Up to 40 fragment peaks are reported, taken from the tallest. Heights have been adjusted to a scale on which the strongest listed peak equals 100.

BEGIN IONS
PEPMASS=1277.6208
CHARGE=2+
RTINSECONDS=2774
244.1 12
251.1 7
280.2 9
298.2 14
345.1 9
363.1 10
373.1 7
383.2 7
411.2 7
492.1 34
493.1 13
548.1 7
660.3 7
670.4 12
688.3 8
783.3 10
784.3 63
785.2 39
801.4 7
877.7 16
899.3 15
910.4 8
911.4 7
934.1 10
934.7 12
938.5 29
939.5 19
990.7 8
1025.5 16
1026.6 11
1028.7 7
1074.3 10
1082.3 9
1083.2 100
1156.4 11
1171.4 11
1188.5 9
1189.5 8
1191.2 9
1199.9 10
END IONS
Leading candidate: VGSFPSILHSYKPLEDYEGMER 0.99
Modified residues: none | Theoretical neutral mass: 2553.2210 Da | Precursor mass error: +2.4 ppm | Share of listed intensity explained: 58% | Bond coverage: 10 of 21 | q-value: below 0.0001 | Source protein: Actin-like segregation protein (alfA, S5DTP8) | Residues: 26-47 | Organism: Bacillus subtilis | Residues the ladder does not order: V1-S3, F4-S6, K12-E15, Y17-E18, G19-R22
Ion assignments: 244.1 b3+ | 363.1 a4+ | 373.1 b4-H2O+ | 492.1 y4+ | 493.1 y4+ iso1 | 660.3 a7+ | 670.4 b7-H2O+ | 688.3 b7+ | 783.3 b8-H2O+ | 784.3 y6+ | 785.2 y6+ iso1 | 801.4 b8+ | 899.3 y7+ | 910.4 a9+ | 934.1 y15++ | 938.5 b9+ | 939.5 b9+ iso1 | 990.7 y16++ | 1025.5 b10+ | 1026.6 b10+ iso1 | 1188.5 b11+ | 1189.5 b11+ iso1

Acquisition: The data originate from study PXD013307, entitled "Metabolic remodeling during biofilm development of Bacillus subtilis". Source species: Bacillus subtilis subsp. subtilis NCIB 3610 = ATCC 6051 = DSM 10. Sample details: strain: NCIB 3610; material: pellicle biofilm cells; time: 28 h. Digestion: trypsin. Fragmentation used: HCD. Fragment tolerance: 0.5 m/z.